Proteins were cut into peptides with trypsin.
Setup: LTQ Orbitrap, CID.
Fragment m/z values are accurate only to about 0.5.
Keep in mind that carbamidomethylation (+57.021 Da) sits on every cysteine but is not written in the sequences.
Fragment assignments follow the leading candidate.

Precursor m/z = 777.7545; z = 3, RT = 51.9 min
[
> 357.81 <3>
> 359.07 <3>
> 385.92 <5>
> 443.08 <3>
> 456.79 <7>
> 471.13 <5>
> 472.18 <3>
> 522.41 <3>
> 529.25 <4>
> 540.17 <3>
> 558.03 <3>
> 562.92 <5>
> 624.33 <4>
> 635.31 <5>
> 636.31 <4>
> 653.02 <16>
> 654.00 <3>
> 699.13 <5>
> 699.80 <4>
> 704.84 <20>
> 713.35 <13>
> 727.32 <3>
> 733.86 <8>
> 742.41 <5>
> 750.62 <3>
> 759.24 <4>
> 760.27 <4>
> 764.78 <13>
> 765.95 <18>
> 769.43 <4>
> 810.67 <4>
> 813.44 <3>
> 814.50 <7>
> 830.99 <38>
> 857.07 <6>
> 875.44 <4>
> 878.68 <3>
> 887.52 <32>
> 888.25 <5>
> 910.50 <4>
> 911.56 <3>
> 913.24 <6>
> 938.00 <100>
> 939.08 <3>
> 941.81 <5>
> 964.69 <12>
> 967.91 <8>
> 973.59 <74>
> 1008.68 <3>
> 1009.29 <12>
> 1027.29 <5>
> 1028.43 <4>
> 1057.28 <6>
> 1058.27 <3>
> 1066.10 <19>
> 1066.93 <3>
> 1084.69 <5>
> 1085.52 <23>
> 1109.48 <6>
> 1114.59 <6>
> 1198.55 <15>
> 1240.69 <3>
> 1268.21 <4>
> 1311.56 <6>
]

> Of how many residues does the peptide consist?
Residue count: 23.

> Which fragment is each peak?
653.02 (y_13^2); 830.99 (y_16^2 +DQL); 887.52 (y_17^2 +I); 938.00 (y_18^2 +T); 973.59 (y_19^2 +A); 1009.29 (y_20^2 +A); 1066.10 (y_21^2 +N); 1084.69 (b_11); 941.81 (b_19^2); 764.78 (y_15-H2O^2); 964.69 (y_19-H2O^2); 769.43 (b_8-NH3)

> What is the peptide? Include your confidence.
- LSNAATIDQLGSDLAKGLLM(ox)GAR (99%)

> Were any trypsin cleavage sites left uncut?
Cleavage did not occur after K16; the total is 1.

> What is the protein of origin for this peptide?
DhaL domain-containing protein (C8U37_12628, A0A2T5IAE7), residues 59 to 81.

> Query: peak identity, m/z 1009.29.
That's y_20^2 at m/z 1009.29, in other words the last 20 residues (AATIDQLGSDLAKGLLMGAR), charge 2+.